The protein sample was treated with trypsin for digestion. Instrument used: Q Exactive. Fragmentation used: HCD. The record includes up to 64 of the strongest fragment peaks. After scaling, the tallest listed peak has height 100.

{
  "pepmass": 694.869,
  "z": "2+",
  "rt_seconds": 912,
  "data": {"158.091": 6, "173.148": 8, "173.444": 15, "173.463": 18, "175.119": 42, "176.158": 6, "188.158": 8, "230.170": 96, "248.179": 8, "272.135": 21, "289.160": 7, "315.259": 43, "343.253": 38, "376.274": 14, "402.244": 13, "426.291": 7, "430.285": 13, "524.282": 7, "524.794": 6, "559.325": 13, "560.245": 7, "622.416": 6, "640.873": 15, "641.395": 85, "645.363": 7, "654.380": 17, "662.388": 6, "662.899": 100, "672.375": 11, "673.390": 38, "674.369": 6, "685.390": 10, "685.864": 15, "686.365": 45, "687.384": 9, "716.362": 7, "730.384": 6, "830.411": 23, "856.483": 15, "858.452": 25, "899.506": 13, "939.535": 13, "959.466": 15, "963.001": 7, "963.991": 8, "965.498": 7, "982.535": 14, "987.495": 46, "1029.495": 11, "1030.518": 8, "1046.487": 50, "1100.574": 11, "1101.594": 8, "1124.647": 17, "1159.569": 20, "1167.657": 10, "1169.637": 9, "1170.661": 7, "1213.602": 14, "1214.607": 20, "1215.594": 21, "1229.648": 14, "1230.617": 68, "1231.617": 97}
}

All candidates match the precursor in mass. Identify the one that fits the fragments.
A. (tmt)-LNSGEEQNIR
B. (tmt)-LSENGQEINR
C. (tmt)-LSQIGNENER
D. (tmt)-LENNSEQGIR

The answer is (tmt)-LSENGQEINR, option B. Ion types: b and y; matched: 7 for A, 15 for B, 6 for C and 4 for D.

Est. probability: 99%
Assignments: {"158.091": "y1-NH3", "175.119": "y1", "230.170": "cleaved tag", "272.135": "y2-NH3", "289.160": "y2", "315.259": "a1", "343.253": "b1", "402.244": "y3", "430.285": "b2", "559.325": "b3", "685.864": "precursor-H2O 2+", "686.365": "precursor-NH3 2+", "716.362": "y6", "730.384": "b5", "830.411": "y7", "858.452": "b6", "959.466": "y8", "987.495": "b7", "1046.487": "y9", "1100.574": "b8", "1214.607": "b9"}